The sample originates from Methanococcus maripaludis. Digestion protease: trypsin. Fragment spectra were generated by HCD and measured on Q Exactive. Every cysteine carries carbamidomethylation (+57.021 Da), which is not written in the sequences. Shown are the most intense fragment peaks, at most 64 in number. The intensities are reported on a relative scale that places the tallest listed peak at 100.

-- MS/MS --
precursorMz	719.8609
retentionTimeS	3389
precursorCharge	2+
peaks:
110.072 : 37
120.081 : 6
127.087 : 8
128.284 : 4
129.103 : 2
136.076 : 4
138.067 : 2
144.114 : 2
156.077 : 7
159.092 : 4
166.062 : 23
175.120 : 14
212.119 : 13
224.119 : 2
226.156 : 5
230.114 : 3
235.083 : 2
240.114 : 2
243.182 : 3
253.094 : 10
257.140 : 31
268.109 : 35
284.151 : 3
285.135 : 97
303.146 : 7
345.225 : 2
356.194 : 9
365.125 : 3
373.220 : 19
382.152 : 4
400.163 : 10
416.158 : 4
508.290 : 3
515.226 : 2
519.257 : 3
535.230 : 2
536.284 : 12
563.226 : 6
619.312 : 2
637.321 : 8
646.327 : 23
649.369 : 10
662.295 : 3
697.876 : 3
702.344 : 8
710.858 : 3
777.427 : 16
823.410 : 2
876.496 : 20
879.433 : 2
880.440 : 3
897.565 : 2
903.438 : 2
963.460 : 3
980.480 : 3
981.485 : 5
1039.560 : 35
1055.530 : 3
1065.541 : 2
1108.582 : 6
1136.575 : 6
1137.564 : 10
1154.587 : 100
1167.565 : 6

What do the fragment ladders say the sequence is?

In neutral form, the 2+ precursor at m/z 719.8609 has a mass of 1437.707 Da.

y ladder (C-terminus first), start = water + proton (19.018):
y1 175.120: +156.102 = R
y3 373.220: +198.100 = maybe P + T; order not shown
y4 536.284: +163.064 = Y
y5 649.369: +113.085 = L/I
y6 777.427: +128.058 = Q
y7 876.496: +99.069 = V
y8 1039.560: +163.064 = Y
y9 1154.587: +115.027 = tentatively D
What remains between the final y ion and the whole peptide (MH+)? 284.13 = maybe F + H; order not shown

Starting from a proton (1.007), the b series reads from the N-terminus:
b2 285.135: +284.128 = maybe F + H; order not shown
b3 400.163: +115.028 = tentatively D
b4 563.226: +163.063 = Y
b5 662.295: +99.069 = V
b7 903.438: +241.143 = maybe L/I + Q; order not shown

From these steps alone: {284.128}{115.028}YVQLY{198.100}R. Mass does not tell L from I, so L stands for either.

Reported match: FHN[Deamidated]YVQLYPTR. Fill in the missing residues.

FH accounts for the 284.128 gap (calc. 284.127).
N[Deamidated] accounts for the 115.028 gap (calc. 115.027).
PT accounts for the 198.100 gap (calc. 198.100).
Total: 1437.704 Da calculated, 1437.707 Da from the precursor.

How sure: confident
Fragment matches:
175.120 y1
373.220 y3
536.284 y4
649.369 y5
777.427 y6
876.496 y7
1039.560 y8
1154.587 y9
646.327 y10++
285.135 b2
400.163 b3
563.226 b4
662.295 b5
903.438 b7
356.194 y3-NH3
519.257 y4-NH3
1136.575 y9-H2O
1137.564 y9-NH3
637.321 y10-H2O++
382.152 b3-H2O
257.140 a2
535.230 a4
710.858 precursor-H2O++
253.094 internal HN[Deamidated]
416.158 internal HN[Deamidated]Y
515.226 internal HN[Deamidated]YV
110.072 imm(H)
120.081 imm(F)
136.076 imm(Y)